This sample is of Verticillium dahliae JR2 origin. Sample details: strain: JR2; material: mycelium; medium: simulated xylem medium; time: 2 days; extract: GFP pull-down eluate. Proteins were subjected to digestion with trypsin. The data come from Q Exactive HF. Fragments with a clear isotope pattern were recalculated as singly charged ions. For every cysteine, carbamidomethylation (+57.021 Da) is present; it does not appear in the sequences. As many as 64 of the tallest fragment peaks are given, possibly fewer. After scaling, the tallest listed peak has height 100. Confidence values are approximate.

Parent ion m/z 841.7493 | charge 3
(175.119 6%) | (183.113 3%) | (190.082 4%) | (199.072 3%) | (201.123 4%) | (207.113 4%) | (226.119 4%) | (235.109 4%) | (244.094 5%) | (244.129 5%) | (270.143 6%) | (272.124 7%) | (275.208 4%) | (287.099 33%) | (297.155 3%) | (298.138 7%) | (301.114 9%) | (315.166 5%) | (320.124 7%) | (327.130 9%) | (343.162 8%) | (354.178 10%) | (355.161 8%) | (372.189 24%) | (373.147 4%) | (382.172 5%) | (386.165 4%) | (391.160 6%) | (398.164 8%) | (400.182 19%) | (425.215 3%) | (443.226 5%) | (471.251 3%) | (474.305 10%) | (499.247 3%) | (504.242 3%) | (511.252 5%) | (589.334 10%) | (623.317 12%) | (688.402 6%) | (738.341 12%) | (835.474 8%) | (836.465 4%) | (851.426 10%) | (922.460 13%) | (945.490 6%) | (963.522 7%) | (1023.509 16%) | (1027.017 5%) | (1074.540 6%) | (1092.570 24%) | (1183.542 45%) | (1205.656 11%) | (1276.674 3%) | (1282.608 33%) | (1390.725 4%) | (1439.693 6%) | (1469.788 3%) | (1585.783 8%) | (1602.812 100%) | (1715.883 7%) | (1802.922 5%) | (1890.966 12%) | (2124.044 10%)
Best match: GAN[Deamidated]GVAYSSLPDNAIEQFVDQAKK
Estimated confidence: 95%
PTMs: deamidation on N3
Error: -1.1 ppm
Intensity explained: 55%
Residues whose order the peaks leave open: G1-N3, P11-D12, Q21-A22
Assigned peaks: 183.113: SL-18 internal, 201.123: SL internal, 207.113: AY-28 internal, 235.109: AY internal, 244.094: b3, 272.124: N[Deamidated]GV internal, 275.208: y2, 301.114: b4, 327.130: PDN internal, 343.162: VDQ internal, 372.189: a5, 382.172: b5-18, 398.164: PDNA internal, 400.182: b5, 443.226: DQAK internal, 474.305: y4, 504.242: EQFV internal, 511.252: PDNAI internal, 589.334: y5, 688.402: y6, 835.474: y7, 945.490: y17^2, 963.522: y8, 1027.017: y18^2, 1074.540: y9-18, 1092.570: y9, 1205.656: y10, 1276.674: y11, 1390.725: y12, 1585.783: y14-17, 1602.812: y14, 1715.883: y15, 1802.922: y16, 2124.044: y19